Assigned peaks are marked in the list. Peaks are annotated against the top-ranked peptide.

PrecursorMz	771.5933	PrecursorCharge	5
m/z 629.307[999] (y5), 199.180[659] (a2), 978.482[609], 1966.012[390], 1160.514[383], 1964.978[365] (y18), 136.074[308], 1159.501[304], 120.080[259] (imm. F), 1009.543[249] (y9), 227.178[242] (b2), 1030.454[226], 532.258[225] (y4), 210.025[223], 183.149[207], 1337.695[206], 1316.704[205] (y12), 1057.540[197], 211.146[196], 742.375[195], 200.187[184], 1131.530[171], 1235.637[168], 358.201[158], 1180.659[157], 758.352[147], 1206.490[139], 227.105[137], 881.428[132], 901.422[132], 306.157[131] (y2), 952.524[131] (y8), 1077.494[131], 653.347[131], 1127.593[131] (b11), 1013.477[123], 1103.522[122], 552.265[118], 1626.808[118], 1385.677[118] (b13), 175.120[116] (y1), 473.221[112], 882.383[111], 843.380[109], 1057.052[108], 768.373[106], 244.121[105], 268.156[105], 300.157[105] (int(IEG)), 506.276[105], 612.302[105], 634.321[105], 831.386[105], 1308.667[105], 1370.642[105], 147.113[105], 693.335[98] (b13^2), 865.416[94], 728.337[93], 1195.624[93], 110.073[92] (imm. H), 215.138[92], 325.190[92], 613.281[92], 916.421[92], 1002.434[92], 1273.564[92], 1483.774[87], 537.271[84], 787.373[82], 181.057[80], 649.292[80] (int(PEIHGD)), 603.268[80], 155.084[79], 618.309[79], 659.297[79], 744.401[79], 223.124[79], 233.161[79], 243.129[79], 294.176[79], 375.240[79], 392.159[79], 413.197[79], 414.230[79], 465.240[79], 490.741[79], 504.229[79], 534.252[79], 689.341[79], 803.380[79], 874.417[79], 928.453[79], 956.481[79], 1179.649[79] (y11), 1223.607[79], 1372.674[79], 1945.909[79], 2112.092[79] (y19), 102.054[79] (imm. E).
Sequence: IIEGASRPMTAEEPLFFPEIHGDHGLGPIIPPEMR (confidence 90%)
Modified residues: none; Elemental formula: C174H269N45O50S2; Error: -0.8 ppm; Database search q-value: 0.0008; Observed mass: 3852.930 Da; Order not shown by the fragments: E3-A11, P14-F16, P18-D23, G25-L26, P28-I30, P32-E33

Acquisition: The sample was taken from Bacillus thuringiensis. The digest was prepared with trypsin. Recorded on TripleTOF 6600.